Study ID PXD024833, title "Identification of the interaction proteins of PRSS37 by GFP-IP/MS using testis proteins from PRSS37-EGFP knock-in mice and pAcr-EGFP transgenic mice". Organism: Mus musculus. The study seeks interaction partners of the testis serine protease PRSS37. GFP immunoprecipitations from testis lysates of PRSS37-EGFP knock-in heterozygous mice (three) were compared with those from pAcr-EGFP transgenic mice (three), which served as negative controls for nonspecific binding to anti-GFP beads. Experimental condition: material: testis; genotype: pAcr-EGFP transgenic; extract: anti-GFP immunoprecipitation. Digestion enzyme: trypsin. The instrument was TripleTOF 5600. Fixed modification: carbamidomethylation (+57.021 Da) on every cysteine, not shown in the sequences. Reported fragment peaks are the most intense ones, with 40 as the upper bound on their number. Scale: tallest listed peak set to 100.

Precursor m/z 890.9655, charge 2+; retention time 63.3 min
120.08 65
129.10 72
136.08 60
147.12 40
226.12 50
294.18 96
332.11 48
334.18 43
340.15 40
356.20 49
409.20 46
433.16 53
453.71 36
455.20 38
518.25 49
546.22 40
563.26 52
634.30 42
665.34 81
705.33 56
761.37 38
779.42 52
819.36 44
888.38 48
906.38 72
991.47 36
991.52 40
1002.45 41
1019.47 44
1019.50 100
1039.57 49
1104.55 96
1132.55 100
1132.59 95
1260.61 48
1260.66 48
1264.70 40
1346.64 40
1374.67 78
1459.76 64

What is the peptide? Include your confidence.
RNYEAANSLIQNLFK (0.99)

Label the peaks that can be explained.
y2 (294.18), b4 (563.26), b5 (634.30), b6 (705.33), b7 (819.36), b8++ (453.71), b9 (1019.50), b10 (1132.59), b12 (1374.67), y1-H2O (129.10), b4-NH3 (546.22), b8-H2O (888.38), b9-NH3 (1002.45), immonium F (120.08), immonium Y (136.08)

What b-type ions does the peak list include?
b4, b5, b6, b7, b8, b9, b10 and b12.